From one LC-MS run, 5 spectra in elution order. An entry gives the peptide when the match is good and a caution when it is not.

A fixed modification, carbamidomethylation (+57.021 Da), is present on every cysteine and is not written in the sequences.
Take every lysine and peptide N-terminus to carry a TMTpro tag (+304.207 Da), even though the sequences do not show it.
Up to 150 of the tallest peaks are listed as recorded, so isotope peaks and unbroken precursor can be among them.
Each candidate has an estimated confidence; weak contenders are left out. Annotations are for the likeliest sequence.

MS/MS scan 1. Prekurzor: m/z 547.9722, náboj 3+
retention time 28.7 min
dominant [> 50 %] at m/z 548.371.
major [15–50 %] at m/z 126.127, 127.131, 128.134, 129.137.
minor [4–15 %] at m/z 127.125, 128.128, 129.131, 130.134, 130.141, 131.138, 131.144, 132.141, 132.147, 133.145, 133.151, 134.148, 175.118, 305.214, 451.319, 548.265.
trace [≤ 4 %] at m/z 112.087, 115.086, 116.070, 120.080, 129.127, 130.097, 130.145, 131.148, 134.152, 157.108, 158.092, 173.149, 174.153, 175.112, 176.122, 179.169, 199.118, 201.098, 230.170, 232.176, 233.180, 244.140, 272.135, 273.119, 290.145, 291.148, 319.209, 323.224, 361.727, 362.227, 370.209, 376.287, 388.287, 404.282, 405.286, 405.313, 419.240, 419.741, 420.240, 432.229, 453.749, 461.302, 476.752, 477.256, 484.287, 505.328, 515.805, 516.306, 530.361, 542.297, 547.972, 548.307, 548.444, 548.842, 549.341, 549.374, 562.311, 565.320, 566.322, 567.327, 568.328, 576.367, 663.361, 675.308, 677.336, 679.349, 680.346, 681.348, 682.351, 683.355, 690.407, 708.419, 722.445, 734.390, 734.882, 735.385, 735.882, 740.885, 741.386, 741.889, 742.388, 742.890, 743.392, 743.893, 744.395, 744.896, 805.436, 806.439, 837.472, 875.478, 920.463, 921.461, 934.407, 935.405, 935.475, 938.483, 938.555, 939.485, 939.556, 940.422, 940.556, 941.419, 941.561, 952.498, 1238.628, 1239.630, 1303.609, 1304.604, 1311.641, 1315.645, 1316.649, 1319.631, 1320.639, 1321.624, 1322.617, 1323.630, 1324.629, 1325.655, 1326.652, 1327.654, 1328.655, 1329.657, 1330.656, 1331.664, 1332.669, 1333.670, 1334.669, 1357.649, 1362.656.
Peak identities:
175.118 y1 +R
290.145 y2 +N(+0.98)
722.445 y3 +K
361.727 y3(2+)
837.472 y4 +D
419.240 y4(2+)
952.498 y5 +N(+0.98)
476.752 y5(2+)
1238.628 y8 +TAN
404.282 b1 +V
505.328 b2 +T
576.367 b3 +A
690.407 b4 +N
805.436 b5 +N(+0.98)
920.463 b6 +D
157.108 y1-H2O
158.092 y1-NH3
272.135 y2-H2O
273.119 y2-NH3
935.475 y5-NH3
376.287 a1
542.297 precursor-NH3(3+)
547.972 precursor(3+)
663.361 int. N(+0.98)DK
112.087 immonium R-NH3
305.214 intact tag
126.127 tag reporter
127.125 tag reporter
127.131 tag reporter
128.128 tag reporter
128.134 tag reporter
129.127 tag reporter
129.131 tag reporter
129.137 tag reporter
130.134 tag reporter
130.141 tag reporter
130.145 tag reporter
131.138 tag reporter
131.144 tag reporter
131.148 tag reporter
132.141 tag reporter
132.147 tag reporter
133.145 tag reporter
133.151 tag reporter
134.148 tag reporter
134.152 tag reporter
176.122 y1 isotope
291.148 y2 isotope
362.227 y3(2+) isotope
405.286 b1 isotope
419.741 y4(2+) isotope
420.240 y4(2+) 2nd isotope
477.256 y5(2+) isotope
548.307 precursor(3+) isotope
806.439 b5 isotope
921.461 b6 isotope
1239.630 y8 isotope
Potential peptides: {"VTANN(+0.98)DKN(+0.98)R": 0.99}

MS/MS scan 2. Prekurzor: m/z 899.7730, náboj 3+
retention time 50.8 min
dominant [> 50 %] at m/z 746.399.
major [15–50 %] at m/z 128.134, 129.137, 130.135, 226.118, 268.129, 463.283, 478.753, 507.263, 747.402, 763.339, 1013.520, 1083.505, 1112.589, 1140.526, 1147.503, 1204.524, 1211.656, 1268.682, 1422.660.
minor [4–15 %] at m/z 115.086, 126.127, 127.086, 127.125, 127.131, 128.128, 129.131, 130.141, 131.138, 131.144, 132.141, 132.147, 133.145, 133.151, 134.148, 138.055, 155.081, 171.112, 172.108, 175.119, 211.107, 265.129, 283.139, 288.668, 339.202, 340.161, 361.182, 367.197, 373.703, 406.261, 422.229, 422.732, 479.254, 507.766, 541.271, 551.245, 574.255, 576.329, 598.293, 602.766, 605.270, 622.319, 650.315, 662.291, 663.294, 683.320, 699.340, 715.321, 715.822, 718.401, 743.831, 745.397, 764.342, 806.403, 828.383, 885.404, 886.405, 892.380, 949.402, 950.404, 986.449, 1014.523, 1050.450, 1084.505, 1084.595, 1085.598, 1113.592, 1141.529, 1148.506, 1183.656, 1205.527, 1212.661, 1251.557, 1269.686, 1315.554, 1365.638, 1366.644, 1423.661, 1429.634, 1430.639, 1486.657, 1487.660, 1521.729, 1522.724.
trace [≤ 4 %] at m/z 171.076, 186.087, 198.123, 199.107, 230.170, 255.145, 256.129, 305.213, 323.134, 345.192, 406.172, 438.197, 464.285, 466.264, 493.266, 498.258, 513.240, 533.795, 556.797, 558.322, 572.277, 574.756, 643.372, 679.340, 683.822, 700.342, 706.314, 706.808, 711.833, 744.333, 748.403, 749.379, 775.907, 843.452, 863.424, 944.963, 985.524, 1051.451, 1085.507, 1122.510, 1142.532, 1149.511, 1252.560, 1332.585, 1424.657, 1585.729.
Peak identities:
175.119 y1 +R
361.182 y3 +GE
605.270 y5 +PM(+15.99)
662.291 y6 +G
763.339 y7 +T
892.380 y8 +E
949.402 y9 +G
1050.450 y10 +T
1147.503 y11 +P
574.255 y11(2+)
1204.524 y12 +G
602.766 y12(2+)
1332.585 y13 +Q
1429.634 y14 +P
715.321 y14(2+)
1486.657 y15 +G
743.831 y15(2+)
1585.729 y16 +V
406.261 b1 +T
463.283 b2 +G
576.329 b3 +P(+15.99)
746.399 b5 +P(+15.99)G
843.452 b6 +P
1013.520 b8 +P(+15.99)G
1112.589 b9 +V
1211.656 b10 +V
1268.682 b11 +G
541.271 y5-CH4SO
598.293 y6-CH4SO
323.134 y6-NH3(2+)
699.340 y7-CH4SO
828.383 y8-CH4SO
885.404 y9-CH4SO
986.449 y10-CH4SO
1083.505 y11-CH4SO
1140.526 y12-CH4SO
1315.554 y13-NH3
1365.638 y14-CH4SO
683.320 y14-CH4SO(2+)
706.314 y14-H2O(2+)
1422.660 y15-CH4SO
711.833 y15-CH4SO(2+)
1521.729 y16-CH4SO
558.322 b3-H2O
718.401 a5
985.524 a8
1084.595 a9
1183.656 a10
127.086 int. GP-CO
155.081 int. GP
171.076 int. GP(+15.99)
171.112 int. PT-CO
186.087 int. QG
198.123 int. PQ-CO
199.107 int. PT
211.107 int. PP(+15.99)
226.118 int. PQ
256.129 int. GPT
268.129 int. P(+15.99)GP
283.139 int. GPQ
340.161 int. GPQG
367.197 int. PP(+15.99)GV
438.197 int. P(+15.99)GPP(+15.99)G
466.264 int. PP(+15.99)GVV
551.245 int. P(+15.99)P(+15.99)GPP(+15.99)G
305.213 intact tag
126.127 tag reporter
127.125 tag reporter
127.131 tag reporter
128.128 tag reporter
128.134 tag reporter
129.131 tag reporter
129.137 tag reporter
130.135 tag reporter
130.141 tag reporter
131.138 tag reporter
131.144 tag reporter
132.141 tag reporter
132.147 tag reporter
133.145 tag reporter
133.151 tag reporter
134.148 tag reporter
464.285 b2 isotope
574.756 y11(2+) isotope
663.294 y6 isotope
683.822 y14-CH4SO(2+) isotope
700.342 y7-CH4SO isotope
715.822 y14(2+) isotope
744.333 y15(2+) isotope
747.402 b5 isotope
748.403 b5 2nd isotope
764.342 y7 isotope
886.405 y9-CH4SO isotope
950.404 y9 isotope
1014.523 b8 isotope
1051.451 y10 isotope
1084.505 y11-CH4SO isotope
1085.507 y11-CH4SO 2nd isotope
1085.598 a9 isotope
1113.592 b9 isotope
1141.529 y12-CH4SO isotope
1142.532 y12-CH4SO 2nd isotope
1148.506 y11 isotope
1149.511 y11 2nd isotope
1205.527 y12 isotope
1212.661 b10 isotope
1269.686 b11 isotope
1366.644 y14-CH4SO isotope
1423.661 y15-CH4SO isotope
1424.657 y15-CH4SO 2nd isotope
1430.639 y14 isotope
1487.660 y15 isotope
1522.724 y16-CH4SO isotope
Potential peptides: {"TGP(+15.99)P(+15.99)GPP(+15.99)GVVGPQGPTGETGPM(+15.99)GER": 0.55, "TGP(+15.99)P(+15.99)GPP(+15.99)GVVGPQGPTGETGP(+15.99)MGER": 0.20, "none of these": 0.25}
The peaks do not settle the modification site.

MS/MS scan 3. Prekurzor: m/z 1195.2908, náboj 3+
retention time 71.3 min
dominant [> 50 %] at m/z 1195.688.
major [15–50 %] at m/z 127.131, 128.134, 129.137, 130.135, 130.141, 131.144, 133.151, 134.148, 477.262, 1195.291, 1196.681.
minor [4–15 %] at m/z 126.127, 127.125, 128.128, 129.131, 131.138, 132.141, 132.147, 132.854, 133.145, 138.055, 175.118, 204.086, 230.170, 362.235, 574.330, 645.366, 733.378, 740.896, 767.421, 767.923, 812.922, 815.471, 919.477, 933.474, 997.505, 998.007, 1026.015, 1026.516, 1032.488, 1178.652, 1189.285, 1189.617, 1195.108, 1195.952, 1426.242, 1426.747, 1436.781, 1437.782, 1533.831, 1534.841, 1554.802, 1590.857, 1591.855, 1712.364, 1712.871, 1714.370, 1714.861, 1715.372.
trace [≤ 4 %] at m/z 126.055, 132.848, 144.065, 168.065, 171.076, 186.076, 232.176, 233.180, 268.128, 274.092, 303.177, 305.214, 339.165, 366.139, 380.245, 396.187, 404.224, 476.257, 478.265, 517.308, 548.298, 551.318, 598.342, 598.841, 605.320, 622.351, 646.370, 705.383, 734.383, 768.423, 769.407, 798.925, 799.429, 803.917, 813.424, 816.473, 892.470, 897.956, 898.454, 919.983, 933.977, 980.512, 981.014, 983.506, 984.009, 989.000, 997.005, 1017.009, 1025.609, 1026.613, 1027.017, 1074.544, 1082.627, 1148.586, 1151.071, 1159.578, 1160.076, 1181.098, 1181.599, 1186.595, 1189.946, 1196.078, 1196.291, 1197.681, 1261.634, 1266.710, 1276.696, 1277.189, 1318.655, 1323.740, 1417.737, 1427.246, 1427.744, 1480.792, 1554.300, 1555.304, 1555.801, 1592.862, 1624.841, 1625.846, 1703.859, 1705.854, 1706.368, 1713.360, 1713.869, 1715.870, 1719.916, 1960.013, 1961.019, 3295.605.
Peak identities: -
Potential peptides: no confident match

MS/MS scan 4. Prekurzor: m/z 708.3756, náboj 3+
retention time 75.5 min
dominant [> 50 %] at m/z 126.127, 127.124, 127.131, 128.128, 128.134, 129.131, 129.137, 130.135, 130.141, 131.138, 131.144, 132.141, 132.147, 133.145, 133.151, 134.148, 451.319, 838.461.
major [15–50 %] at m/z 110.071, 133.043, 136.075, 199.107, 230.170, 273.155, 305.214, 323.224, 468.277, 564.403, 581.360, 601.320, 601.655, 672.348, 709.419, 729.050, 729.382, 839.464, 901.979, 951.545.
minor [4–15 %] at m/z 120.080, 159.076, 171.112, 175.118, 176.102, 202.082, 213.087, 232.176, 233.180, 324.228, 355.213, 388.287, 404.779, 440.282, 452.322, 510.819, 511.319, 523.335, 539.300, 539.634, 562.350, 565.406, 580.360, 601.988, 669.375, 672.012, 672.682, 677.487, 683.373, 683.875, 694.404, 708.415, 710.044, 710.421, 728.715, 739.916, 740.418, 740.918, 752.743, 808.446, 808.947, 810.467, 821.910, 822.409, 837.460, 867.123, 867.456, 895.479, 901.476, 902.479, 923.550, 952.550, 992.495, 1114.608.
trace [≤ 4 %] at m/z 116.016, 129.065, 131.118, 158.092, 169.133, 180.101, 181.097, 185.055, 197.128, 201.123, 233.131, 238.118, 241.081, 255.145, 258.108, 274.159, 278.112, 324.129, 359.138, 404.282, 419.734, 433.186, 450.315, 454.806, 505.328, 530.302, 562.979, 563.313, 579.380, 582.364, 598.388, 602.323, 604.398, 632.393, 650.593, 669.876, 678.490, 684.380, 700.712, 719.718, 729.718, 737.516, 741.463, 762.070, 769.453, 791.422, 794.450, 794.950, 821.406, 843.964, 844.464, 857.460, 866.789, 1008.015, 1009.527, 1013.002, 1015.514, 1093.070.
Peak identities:
451.319 y1 +K
580.360 y2 +Q(+0.98)
694.404 y3 +N
808.446 y4 +N
895.479 y5 +S
1009.527 y6 +N
468.277 b1 +Y
581.360 b2 +L
838.461 b4 +QE
951.545 b5 +I
1114.608 b6 +Y
562.350 y2-H2O
791.422 y4-NH3
992.495 y6-NH3
440.282 a1
810.467 a4
923.550 a5
136.075 immonium Y
305.214 intact tag
126.127 tag reporter
127.124 tag reporter
127.131 tag reporter
128.128 tag reporter
128.134 tag reporter
129.131 tag reporter
129.137 tag reporter
130.135 tag reporter
130.141 tag reporter
131.138 tag reporter
131.144 tag reporter
132.141 tag reporter
132.147 tag reporter
133.145 tag reporter
133.151 tag reporter
134.148 tag reporter
452.322 y1 isotope
582.364 b2 isotope
839.464 b4 isotope
952.550 b5 isotope
Potential peptides: {"YLQEIYNSNNQ(+0.98)K": 0.80, "YLQEIYNSNN(+0.98)QK": 0.15}
The peaks do not settle the modification site.

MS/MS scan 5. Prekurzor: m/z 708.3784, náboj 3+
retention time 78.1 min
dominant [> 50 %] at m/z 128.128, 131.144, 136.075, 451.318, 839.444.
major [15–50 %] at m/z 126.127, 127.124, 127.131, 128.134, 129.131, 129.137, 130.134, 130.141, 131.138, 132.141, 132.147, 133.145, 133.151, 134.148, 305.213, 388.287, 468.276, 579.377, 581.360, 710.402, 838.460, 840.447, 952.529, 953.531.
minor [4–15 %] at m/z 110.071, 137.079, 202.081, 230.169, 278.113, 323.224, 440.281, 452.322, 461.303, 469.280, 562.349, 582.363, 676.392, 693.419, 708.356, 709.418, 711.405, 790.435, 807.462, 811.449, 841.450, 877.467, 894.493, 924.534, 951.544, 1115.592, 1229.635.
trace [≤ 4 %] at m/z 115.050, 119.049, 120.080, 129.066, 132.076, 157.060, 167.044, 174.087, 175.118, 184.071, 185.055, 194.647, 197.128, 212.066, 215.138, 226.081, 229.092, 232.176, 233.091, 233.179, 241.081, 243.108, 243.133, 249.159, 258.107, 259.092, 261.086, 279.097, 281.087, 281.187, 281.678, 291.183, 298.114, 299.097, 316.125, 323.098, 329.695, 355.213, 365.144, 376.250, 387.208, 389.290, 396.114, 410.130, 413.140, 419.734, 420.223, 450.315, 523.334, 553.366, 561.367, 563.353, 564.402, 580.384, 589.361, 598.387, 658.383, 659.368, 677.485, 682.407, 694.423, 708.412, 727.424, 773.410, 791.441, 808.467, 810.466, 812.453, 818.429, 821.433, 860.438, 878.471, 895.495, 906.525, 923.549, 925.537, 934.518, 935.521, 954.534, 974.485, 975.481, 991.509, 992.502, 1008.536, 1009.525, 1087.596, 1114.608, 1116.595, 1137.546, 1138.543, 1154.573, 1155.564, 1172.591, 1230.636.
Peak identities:
451.318 y1 +K
579.377 y2 +Q
693.419 y3 +N
807.462 y4 +N
894.493 y5 +S
1008.536 y6 +N
468.276 b1 +Y
581.360 b2 +L
710.402 b3 +Q(+0.98)
839.444 b4 +E
952.529 b5 +I
1115.592 b6 +Y
1229.635 b7 +N
561.367 y2-H2O
562.349 y2-NH3
281.678 y2-NH3(2+)
676.392 y3-NH3
790.435 y4-NH3
877.467 y5-NH3
991.509 y6-NH3
1154.573 y7-NH3
821.433 b4-H2O
934.518 b5-H2O
440.281 a1
553.366 a2
682.407 a3
811.449 a4
924.534 a5
1087.596 a6
174.087 int. NS-CO
184.071 int. NS-H2O
202.081 int. NS
215.138 int. LQ(+0.98)-CO
229.092 int. NN
241.081 int. Q(+0.98)E-H2O
243.108 int. NQ
243.133 int. LQ(+0.98)
259.092 int. Q(+0.98)E
278.113 int. YN
298.114 int. NSN-H2O
316.125 int. NSN
365.144 int. YNS
136.075 immonium Y
305.213 intact tag
126.127 tag reporter
127.124 tag reporter
127.131 tag reporter
128.128 tag reporter
128.134 tag reporter
129.131 tag reporter
129.137 tag reporter
130.134 tag reporter
130.141 tag reporter
131.138 tag reporter
131.144 tag reporter
132.141 tag reporter
132.147 tag reporter
133.145 tag reporter
133.151 tag reporter
134.148 tag reporter
137.079 immonium Y isotope
452.322 y1 isotope
469.280 b1 isotope
563.353 y2-NH3 isotope
580.384 y2 isotope
582.363 b2 isotope
694.423 y3 isotope
711.405 b3 isotope
791.441 y4-NH3 isotope
808.467 y4 isotope
812.453 a4 isotope
840.447 b4 isotope
841.450 b4 2nd isotope
878.471 y5-NH3 isotope
895.495 y5 isotope
925.537 a5 isotope
935.521 b5-H2O isotope
953.531 b5 isotope
954.534 b5 2nd isotope
1116.595 b6 isotope
1230.636 b7 isotope
Potential peptides: {"YLQ(+0.98)EIYNSNNQK": 0.95}

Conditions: In terms of species, the sample is from Homo sapiens. Digestion was done with trypsin. Instrument = Orbitrap Exploris 480; fragmentation = HCD.